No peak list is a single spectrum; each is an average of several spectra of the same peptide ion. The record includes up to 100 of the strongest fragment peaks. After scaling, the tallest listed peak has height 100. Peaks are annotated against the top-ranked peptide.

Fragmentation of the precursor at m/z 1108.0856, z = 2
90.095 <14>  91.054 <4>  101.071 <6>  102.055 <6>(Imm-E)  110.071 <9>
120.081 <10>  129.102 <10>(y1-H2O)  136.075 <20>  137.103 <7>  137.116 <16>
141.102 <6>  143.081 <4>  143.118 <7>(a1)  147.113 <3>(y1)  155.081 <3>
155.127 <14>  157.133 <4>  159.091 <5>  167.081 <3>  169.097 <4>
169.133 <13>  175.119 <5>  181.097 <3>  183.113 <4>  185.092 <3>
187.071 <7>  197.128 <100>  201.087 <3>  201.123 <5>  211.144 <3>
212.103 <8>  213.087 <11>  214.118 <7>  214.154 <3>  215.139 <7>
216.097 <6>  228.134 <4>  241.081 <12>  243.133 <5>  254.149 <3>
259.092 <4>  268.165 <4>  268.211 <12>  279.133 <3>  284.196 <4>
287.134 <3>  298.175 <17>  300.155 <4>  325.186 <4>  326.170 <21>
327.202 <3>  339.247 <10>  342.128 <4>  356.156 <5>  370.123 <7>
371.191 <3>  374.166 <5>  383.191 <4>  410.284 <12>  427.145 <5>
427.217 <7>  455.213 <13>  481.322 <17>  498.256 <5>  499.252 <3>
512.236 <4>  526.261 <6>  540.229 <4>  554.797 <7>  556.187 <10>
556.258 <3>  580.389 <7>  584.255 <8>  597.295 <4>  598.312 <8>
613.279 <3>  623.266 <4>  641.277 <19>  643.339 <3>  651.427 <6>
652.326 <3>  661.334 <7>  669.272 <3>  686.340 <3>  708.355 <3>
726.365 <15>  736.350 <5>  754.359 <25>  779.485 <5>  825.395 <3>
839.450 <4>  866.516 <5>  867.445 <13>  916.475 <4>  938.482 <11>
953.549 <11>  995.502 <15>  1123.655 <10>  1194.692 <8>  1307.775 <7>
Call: (+57.02)-LM(+57.02)EEEGILAGISSGAAVAAALK
Certainty: 35%
Also possible: none of these, 65%

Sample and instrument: The sample derives from Escherichia coli. Fragmentation mode: HCD.